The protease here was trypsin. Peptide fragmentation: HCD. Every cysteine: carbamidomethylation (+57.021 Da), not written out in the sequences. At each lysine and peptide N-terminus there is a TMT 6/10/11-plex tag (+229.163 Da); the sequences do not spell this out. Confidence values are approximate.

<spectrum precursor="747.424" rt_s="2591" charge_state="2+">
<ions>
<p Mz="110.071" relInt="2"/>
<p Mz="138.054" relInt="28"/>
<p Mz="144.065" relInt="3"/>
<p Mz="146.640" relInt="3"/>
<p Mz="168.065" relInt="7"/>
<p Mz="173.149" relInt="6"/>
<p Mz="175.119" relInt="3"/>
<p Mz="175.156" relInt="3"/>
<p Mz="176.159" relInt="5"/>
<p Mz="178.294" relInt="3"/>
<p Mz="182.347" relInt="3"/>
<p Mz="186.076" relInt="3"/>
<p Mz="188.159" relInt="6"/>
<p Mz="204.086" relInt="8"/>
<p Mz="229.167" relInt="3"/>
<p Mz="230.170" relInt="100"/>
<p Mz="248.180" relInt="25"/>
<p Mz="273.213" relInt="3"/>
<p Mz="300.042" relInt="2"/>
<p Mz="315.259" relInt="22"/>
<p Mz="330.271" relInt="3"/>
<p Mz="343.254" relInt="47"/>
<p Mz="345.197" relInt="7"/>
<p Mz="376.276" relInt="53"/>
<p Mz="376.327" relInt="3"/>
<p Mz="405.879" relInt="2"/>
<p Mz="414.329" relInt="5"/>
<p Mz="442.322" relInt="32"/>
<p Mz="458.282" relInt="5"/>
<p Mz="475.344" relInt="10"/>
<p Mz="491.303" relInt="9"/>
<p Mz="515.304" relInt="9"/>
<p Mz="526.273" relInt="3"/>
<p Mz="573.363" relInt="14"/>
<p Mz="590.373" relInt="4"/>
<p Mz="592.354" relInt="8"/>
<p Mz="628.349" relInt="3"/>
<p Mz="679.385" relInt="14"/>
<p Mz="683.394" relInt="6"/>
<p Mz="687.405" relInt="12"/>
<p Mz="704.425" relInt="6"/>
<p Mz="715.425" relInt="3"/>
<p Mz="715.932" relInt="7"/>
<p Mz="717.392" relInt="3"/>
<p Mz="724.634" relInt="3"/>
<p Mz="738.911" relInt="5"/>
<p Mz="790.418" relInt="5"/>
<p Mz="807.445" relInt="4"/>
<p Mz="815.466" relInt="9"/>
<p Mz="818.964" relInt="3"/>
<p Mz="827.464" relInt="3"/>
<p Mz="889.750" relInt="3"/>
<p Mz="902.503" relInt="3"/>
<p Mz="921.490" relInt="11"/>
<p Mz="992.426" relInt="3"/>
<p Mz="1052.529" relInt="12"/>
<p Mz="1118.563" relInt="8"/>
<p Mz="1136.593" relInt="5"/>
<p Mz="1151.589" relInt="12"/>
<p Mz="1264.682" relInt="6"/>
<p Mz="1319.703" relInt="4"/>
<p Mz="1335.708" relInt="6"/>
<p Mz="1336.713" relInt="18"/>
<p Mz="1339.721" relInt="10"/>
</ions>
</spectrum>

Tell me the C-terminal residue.
Lysine [K].

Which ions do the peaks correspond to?
376.276 y1 +K | 491.303 y2 +D | 592.354 y3 +T | 679.385 y4 +S | 807.445 y5 +Q | 921.490 y6 +N | 1052.529 y7 +M | 1151.589 y8 +V | 343.254 b1 +L | 442.322 b2 +V | 573.363 b3 +M | 687.405 b4 +N | 815.466 b5 +Q | 902.503 b6 +S | 1118.563 b8 +TD | 790.418 y5-NH3 | 315.259 a1 | 414.329 a2 | 738.911 parent-NH3++ | 230.170 whole tag

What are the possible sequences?
LVMNQSTDK
Est. probability: 99%

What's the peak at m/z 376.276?
That's y1 at m/z 376.276, in other words the last residue (K), charge 1+.